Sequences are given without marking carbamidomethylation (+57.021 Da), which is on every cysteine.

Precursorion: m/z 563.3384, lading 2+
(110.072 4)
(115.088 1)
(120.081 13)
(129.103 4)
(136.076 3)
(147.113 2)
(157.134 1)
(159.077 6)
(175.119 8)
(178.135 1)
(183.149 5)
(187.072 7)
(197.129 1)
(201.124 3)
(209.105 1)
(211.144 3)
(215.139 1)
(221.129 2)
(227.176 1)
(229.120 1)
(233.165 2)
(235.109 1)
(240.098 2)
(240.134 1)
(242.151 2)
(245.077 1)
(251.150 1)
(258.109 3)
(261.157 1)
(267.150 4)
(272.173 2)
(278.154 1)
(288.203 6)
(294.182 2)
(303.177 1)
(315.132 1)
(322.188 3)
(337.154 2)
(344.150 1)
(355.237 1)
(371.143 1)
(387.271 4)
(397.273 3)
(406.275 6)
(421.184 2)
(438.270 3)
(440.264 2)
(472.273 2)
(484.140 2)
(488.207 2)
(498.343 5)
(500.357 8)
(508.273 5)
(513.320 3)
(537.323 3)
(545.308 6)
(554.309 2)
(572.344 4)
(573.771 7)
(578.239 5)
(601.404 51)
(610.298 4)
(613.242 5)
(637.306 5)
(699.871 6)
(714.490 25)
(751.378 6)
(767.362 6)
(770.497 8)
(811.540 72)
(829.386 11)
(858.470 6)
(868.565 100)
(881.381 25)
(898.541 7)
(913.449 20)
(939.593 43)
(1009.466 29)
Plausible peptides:
  DAAGPLTLVLR (firm, 99%)
Calculated monoisotopic mass: 1124.6554 Da | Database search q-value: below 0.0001 | Protein: Uncharacterized protein (BN1205_081170, B9QES7) | Organism: Toxoplasma gondii
Annotation: 159.08 = a2+; 175.12 = y1+; 183.15 = int. PL-CO; 187.07 = b2+; 197.13 = int. LT-H2O; 211.14 = int. PL; 215.14 = int. LT; 240.10 = b3-H2O+; 258.11 = b3+; 288.20 = y2+; 315.13 = b4+; 387.27 = y3+; 397.27 = y7-H2O++; 406.28 = y7++; 500.36 = y4+; 601.40 = y5+; 714.49 = y6+; 811.54 = y7+; 868.57 = y8+; 939.59 = y9+

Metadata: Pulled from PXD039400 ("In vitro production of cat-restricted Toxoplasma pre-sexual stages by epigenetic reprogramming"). Organisms in this study: Homo sapiens and Toxoplasma gondii RH. Conditions of this sample: strain: RH AP2XII-1 mAID / AP2XI-2 mAID; material: infected human foreskin fibroblast cells; genotype: AP2XII-1 and AP2XI-2 conditional double knockdown (auxin-inducible degron); treatment: indole-3-acetic acid (AP2 depletion); time: 48 h; medium: DMEM with 10% fetal bovine serum. Cleavage enzyme: trypsin. Spectra were acquired on Q Exactive HF.